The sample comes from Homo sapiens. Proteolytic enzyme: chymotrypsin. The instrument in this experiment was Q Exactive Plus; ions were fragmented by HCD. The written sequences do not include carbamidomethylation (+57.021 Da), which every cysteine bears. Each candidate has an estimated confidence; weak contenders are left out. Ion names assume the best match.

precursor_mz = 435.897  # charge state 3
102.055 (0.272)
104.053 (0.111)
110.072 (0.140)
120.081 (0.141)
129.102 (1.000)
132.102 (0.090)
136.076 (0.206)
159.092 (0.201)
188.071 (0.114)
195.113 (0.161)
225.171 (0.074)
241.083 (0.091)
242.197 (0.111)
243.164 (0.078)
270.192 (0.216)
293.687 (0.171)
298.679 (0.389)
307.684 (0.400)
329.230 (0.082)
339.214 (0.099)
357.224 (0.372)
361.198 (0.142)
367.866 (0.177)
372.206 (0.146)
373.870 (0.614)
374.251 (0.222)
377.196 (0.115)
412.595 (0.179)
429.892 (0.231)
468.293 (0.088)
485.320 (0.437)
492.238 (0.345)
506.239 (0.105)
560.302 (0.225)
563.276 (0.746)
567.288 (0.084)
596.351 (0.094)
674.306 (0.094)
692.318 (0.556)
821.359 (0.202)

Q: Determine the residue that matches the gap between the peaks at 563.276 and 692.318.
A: The peaks are 129.042 apart, matching glutamate (E) with residue mass 129.043.

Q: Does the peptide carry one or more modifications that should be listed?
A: Modifications to report: none.

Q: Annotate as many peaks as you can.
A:
361.198  y2 +RW
492.238  y3 +M
563.276  y4 +A
692.318  y5 +E
821.359  y6 +E
270.192  b2 +RI
357.224  b3 +S
485.320  b4 +K
243.164  b4 2+
307.684  b5 2+ +E
372.206  b6 2+ +E
674.306  y5-H2O
339.214  b3-H2O
468.293  b4-NH3
596.351  b5-H2O
298.679  b5-H2O 2+
242.197  a2
329.230  a3
429.892  parent-H2O 3+
102.055  Imm-E
104.053  Imm-M
159.092  Imm-W

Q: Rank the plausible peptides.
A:
1. RISKEEAMRW | 99%

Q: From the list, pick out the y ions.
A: y2, y3, y4, y5 and y6.

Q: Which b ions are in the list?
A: b2, b3, b4, b5 and b6.

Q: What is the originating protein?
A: Large ribosomal subunit protein uL5 (RPL11, P62913), residues 156 to 165.

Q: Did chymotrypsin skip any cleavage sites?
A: None.